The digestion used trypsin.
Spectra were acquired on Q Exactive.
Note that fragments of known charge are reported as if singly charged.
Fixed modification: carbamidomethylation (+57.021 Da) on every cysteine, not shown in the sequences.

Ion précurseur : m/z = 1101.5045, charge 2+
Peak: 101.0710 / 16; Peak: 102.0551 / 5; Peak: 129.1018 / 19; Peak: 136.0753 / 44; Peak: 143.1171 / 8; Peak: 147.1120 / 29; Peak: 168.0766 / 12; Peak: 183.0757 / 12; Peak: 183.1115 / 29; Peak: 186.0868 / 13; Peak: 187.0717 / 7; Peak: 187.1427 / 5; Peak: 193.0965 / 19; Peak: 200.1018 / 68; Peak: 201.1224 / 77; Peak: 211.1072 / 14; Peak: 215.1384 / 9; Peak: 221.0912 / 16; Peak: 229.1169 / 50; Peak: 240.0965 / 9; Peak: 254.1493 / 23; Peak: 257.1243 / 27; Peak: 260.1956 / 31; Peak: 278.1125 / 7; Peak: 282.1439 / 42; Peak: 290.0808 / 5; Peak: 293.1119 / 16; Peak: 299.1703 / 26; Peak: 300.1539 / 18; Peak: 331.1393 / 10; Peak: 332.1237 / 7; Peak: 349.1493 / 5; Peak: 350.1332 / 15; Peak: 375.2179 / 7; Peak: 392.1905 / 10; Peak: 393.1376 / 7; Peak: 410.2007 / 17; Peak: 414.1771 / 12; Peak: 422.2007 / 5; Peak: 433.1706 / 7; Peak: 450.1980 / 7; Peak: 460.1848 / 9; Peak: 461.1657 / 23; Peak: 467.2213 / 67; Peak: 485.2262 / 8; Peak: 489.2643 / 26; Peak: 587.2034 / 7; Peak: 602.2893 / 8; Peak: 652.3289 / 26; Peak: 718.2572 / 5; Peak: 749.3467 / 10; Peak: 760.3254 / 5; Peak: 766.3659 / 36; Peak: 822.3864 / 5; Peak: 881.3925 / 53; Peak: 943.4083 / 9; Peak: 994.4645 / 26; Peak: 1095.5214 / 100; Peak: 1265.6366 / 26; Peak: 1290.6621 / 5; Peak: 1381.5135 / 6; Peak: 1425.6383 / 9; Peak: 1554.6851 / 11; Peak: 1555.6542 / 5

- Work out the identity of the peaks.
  {"y(1)": 147.1120, "y(2)": 260.1956, "y(3)": 375.2179, "y(4)": 489.2643, "y(5)": 652.3289, "y(6)": 766.3659, "y(7)": 881.3925, "y(8)": 994.4645, "y(9)": 1095.5214, "y(11)": 1265.6366, "y(12)": 1425.6383, "y(13)": 1554.6851, "b(2)": 229.1169, "b(3)": 300.1539, "b(5)": 485.2262, "y(1)-H2O": 129.1018, "y(6)-NH3": 749.3467, "y(16)-NH3²⁺": 943.4083, "b(2)-H2O": 211.1072, "b(3)-H2O": 282.1439, "b(4)-H2O": 410.2007, "b(5)-H2O": 467.2213, "a(1)": 102.0551, "a(2)": 201.1224, "internal-QG": 186.0868, "internal-IT-CO": 187.1427, "internal-GY-CO": 193.0965, "internal-AQ": 200.1018, "internal-IT": 215.1384, "internal-GY": 221.0912, "internal-AQG": 257.1243, "internal-NY": 278.1125, "internal-EC": 290.0808, "internal-YE": 293.1119, "internal-VAQ": 299.1703, "internal-CGI": 331.1393, "internal-GYE-H2O": 332.1237, "internal-QGY": 349.1493, "internal-GYE": 350.1332, "internal-DNY": 393.1376, "internal-ECGI": 460.1848, "imm Q": 101.0710, "imm Y": 136.0753}

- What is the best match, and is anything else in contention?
  - EVAQGYECGITLDNYNDIK, probability 99%

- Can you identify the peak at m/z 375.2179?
  m/z 375.2179: y(3), the last 3 residues (DIK), charge 1+.